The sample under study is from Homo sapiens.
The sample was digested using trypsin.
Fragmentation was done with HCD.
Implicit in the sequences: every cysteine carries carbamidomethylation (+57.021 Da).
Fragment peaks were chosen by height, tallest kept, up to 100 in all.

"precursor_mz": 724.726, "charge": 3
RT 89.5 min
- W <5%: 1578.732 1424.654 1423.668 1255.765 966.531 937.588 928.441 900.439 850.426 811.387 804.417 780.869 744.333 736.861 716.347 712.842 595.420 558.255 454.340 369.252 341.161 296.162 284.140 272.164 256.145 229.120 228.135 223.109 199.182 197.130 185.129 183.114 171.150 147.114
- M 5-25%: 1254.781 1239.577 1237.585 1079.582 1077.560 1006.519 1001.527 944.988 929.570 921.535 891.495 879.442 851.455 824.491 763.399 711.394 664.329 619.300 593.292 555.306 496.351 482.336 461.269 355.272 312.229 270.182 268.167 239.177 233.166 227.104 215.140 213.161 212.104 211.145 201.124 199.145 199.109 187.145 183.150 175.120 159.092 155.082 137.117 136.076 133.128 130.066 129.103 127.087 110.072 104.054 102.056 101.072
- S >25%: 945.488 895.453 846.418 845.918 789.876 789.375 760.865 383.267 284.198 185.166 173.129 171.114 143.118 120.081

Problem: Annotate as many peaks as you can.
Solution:
| m/z | ion |
|---|---|
| 789.88 | y14²⁺+i |
| 789.38 | y14²⁺ |
| 284.20 | b3 |
| 846.42 | y15²⁺+i |
| 171.11 | b2 |
| 383.27 | b4 |
| 895.45 | y16²⁺ |
| 845.92 | y15²⁺ |
| 143.12 | a2 |
| 760.87 | y13²⁺ |
| 945.49 | y17²⁺+i |
| 185.17 | int VL-CO |
| 213.16 | int VL |
| 944.99 | y17²⁺ |
| 482.34 | b5 |
| 664.33 | y6 |
| 312.23 | int VLV |
| 1077.56 | y10 |
| 891.50 | y8 |
| 763.40 | y7 |
| 593.29 | y5 |
| 159.09 | imm(W) |
| 355.27 | a4 |
| 1237.59 | y11 |
| 1001.53 | y18²⁺ |
| 1006.52 | y9 |
| 175.12 | y1 |
| 619.30 | y11²⁺ |
| 268.17 | int LGP |
| 199.15 | int VV |
| 270.18 | int VLG |
| 155.08 | int GP |
| 104.05 | imm(M) |
| 127.09 | int GP-CO |
| 780.87 | y14-NH3²⁺ |
| 171.15 | int VV-CO |
| 284.14 | int PW |
| 454.34 | a5 |
| 256.15 | int PW-CO |
| 228.14 | int VAG |
| 1423.67 | y12 |
| 369.25 | int VVLG |
| 595.42 | b6 |
| 341.16 | int GPW |

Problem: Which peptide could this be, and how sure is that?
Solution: AVLVVLGPWCADKVAGMMVR (99%)